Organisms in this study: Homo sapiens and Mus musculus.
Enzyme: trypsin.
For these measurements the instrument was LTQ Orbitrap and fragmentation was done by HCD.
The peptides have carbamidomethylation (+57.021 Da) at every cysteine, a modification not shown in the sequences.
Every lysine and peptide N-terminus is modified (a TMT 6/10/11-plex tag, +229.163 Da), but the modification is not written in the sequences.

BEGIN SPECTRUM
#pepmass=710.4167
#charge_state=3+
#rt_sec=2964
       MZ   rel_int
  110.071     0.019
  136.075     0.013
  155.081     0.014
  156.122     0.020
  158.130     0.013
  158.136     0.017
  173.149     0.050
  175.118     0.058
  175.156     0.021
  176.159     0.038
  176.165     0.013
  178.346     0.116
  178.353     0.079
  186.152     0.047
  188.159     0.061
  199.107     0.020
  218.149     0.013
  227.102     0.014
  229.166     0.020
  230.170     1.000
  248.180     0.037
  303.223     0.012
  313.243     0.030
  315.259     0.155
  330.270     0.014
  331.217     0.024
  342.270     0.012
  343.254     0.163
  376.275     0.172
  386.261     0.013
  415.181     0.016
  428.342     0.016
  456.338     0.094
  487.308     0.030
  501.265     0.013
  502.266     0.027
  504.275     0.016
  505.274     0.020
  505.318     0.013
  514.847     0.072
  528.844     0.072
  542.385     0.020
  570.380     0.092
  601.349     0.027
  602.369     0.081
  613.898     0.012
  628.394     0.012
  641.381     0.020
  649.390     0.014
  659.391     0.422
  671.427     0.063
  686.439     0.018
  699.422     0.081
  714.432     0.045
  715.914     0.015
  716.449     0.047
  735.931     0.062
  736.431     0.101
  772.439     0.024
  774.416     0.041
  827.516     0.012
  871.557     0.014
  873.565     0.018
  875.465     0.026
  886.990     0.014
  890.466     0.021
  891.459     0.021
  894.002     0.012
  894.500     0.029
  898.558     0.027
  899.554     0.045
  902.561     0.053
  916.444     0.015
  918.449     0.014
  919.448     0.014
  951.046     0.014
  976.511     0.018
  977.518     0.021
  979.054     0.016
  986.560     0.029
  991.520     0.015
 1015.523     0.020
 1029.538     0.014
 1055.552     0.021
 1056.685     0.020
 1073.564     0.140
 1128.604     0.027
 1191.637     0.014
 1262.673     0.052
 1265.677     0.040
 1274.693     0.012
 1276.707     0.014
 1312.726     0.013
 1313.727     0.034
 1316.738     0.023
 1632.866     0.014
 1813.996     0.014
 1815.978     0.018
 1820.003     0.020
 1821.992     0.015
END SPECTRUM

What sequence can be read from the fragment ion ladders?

Since the precursor at m/z 710.4167 has charge 3+, its neutral mass is 2128.228 Da.

The y series goes from the C-terminus, and its starting value is water plus a proton (19.018):
y1 376.275: +357.257 = K(+229.16)
y2 505.318: +129.043 = E
y3 602.369: +97.051 = P
y4 659.391: +57.022 = G
y5 774.416: +115.025 = D
y6 875.465: +101.049 = T
y7 976.511: +101.046 = T
y8 1073.564: +97.053 = P
From the last y ion up to MH+: 1055.67 = a gap, not read here

b-ion ladder, read starting at the N-terminus, from a single proton (1.007):
b1 343.254: +342.247 = L/I with the terminal +229.16
b2 456.338: +113.084 = L/I
b3 570.380: +114.042 = N
b4 699.422: +129.042 = E
b5 1056.685: +357.263 = K(+229.16)

Result: ILNEKPTTDGPEK, 2128.235 Da (calculated). The ladders do not distinguish L from I.

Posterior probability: 99%
Peak identities:
| m/z | ion |
|---|---|
| 230.170 | tag ion |
| 659.391 | y_4 |
| 376.275 | y_1 |
| 343.254 | b_1 |
| 315.259 | a_1 |
| 1073.564 | y_8 |
| 736.431 | b_9²⁺+i |
| 456.338 | b_2 |
| 570.380 | b_3 |
| 699.422 | b_4 |
| 602.369 | y_3 |
| 528.844 | b_5²⁺ |
| 671.427 | a_4 |
| 735.931 | b_9²⁺ |
| 714.432 | LNEK internal |
| 774.416 | y_5 |
| 487.308 | y_2-H2O |
| 601.349 | NEK internal |
| 875.465 | y_6 |
| 977.518 | y_7+i |
| 1055.552 | y_8-H2O |
| 641.381 | y_4-H2O |
| 542.385 | a_3 |
| 1056.685 | b_5 |
| 976.511 | y_7 |
| 428.342 | a_2 |
| 415.181 | PTTD internal |
| 715.914 | y_9²⁺ |
| 505.318 | y_2 |
| 894.002 | y_12²⁺ |